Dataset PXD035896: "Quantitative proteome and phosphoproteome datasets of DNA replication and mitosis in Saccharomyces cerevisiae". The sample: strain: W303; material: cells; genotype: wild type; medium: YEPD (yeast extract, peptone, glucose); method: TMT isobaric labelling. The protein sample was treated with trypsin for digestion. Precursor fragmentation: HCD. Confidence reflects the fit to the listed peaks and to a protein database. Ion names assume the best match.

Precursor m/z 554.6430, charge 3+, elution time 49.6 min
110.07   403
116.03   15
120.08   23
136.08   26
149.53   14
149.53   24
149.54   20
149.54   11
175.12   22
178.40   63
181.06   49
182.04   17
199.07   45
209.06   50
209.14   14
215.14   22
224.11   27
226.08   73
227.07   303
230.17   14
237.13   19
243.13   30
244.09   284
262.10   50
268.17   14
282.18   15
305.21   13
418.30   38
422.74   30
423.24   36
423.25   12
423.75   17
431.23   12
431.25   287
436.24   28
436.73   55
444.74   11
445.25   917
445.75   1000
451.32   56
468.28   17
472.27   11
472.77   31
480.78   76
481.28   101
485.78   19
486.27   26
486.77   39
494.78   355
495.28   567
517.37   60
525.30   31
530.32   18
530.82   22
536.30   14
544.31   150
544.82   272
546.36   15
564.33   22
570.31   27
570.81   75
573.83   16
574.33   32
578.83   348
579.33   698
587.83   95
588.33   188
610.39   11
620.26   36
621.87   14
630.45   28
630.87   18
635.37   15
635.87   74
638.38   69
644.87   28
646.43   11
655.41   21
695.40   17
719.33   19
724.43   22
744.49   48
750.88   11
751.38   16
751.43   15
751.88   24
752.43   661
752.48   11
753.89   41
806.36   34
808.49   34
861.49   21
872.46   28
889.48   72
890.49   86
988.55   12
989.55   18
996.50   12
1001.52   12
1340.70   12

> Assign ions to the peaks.
445.75: b5++ 13C | 445.25: b5++ | 752.43: b4 | 110.07: immonium H | 494.78: b6++ | 578.83: b8-H2O++ | 244.09: y2-H2O | 544.31: b7++ | 587.83: b8++ | 889.48: b5 | 638.38: b3 | 436.73: b5-NH3++ | 262.10: y2 | 423.24: int. HVVS | 525.30: b2 | 243.13: int. IE | 872.46: b5-NH3 | 436.24: b5-H2O++ | 486.27: b6-NH3++ | 136.08: immonium Y | 215.14: int. IE-CO | 724.43: a4 | 861.49: a5 | 237.13: int. HV | 485.78: b6-H2O++ | 468.28: b1 | 635.37: b9-H2O++ | 116.03: y1-NH3 | 209.14: int. HV-CO | 305.21: whole tag | 988.55: b6 | 610.39: a3

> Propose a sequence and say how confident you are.
(+304.21)-YGLNHVVSLIEN, 99%

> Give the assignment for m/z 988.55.
Assignment for m/z 988.55: b6, i.e. the first 6 residues (YGLNHV), charge 1+.